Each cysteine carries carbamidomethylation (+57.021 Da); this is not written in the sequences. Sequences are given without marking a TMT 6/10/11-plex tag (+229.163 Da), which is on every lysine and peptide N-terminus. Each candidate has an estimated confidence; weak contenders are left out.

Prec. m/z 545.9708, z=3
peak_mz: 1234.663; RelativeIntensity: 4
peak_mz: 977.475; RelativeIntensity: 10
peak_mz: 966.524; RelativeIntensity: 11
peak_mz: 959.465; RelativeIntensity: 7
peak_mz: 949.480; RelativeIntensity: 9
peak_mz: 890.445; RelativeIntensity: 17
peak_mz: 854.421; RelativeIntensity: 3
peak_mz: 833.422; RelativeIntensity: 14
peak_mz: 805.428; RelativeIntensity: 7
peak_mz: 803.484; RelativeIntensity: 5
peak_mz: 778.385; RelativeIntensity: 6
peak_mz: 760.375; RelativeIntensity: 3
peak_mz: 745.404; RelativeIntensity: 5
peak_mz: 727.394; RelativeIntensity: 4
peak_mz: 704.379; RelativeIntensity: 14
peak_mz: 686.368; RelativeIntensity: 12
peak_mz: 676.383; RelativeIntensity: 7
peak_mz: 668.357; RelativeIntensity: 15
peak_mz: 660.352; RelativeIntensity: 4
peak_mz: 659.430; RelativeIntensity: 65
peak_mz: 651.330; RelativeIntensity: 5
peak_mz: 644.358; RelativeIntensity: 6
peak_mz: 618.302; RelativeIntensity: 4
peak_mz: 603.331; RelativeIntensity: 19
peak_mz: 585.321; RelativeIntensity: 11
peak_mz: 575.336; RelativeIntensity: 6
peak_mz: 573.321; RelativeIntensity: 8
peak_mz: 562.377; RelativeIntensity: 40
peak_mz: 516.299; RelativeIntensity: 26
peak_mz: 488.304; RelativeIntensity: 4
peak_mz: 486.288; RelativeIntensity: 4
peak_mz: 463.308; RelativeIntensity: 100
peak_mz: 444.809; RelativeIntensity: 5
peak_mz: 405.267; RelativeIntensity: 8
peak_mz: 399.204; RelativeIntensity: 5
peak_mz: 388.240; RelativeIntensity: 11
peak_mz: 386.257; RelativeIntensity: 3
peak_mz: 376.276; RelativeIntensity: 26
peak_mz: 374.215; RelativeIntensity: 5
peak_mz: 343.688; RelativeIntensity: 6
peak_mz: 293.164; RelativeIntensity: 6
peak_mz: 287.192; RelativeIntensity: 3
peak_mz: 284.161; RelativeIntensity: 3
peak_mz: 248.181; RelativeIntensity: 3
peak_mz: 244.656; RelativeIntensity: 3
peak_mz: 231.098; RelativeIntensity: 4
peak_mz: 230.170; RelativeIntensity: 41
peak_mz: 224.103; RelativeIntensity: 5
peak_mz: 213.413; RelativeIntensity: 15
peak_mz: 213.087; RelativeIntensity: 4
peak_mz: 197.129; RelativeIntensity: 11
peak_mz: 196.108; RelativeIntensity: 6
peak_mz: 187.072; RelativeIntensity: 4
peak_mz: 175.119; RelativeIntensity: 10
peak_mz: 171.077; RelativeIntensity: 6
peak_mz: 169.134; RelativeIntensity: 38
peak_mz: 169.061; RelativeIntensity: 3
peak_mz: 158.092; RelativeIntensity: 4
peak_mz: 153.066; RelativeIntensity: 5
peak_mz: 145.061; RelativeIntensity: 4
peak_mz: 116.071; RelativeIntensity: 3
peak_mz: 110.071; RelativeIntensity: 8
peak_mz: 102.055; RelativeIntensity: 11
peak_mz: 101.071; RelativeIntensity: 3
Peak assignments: 376.276 (y1 +K), 463.308 (y2 +S), 562.377 (y3 +V), 659.430 (y4 +P), 803.484 (y6 +GS), 287.192 (b1 +G), 388.240 (b2 +T), 516.299 (b3 +Q), 603.331 (b4 +S), 704.379 (b5 +T), 833.422 (b6 +E), 890.445 (b7 +G), 977.475 (b8 +S), 585.321 (b4-H2O), 686.368 (b5-H2O), 959.465 (b8-H2O), 488.304 (a3), 575.336 (a4), 676.383 (a5), 805.428 (a6), 949.480 (a8), 145.061 (int(GS)), 169.061 (int(EG-H2O)), 169.134 (int(PV-CO)), 187.072 (int(EG)), 197.129 (int(PV)), 213.087 (int(TE-H2O)), 231.098 (int(TE)), 284.161 (int(SPV)), 101.071 (imm Q), 102.055 (imm E), 230.170 (tag ion)
Peptide: GTQSTEGSPVSK
Match probability: 99%
Mods: only the fixed ones
Theoretical neutral mass: 1634.8881 Da
Explained intensity: 74%
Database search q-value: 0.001
Protein match: Protein FAM83D (FAM83D, Q9H4H8)
Position in protein: 455-466
Residues whose order the peaks leave open: none

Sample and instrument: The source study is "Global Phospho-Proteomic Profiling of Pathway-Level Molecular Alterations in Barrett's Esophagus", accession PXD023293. This one is from Homo sapiens. Experimental condition: material: esophageal biopsy; multiplexed: Barrett's esophagus, paired adjacent normal and non-Barrett's control biopsies. Cleaved with trypsin. Data were collected on Q Exactive HF-X. The peak lists were processed by MaxQuant, which moves fragments of known charge to their 1+ m/z.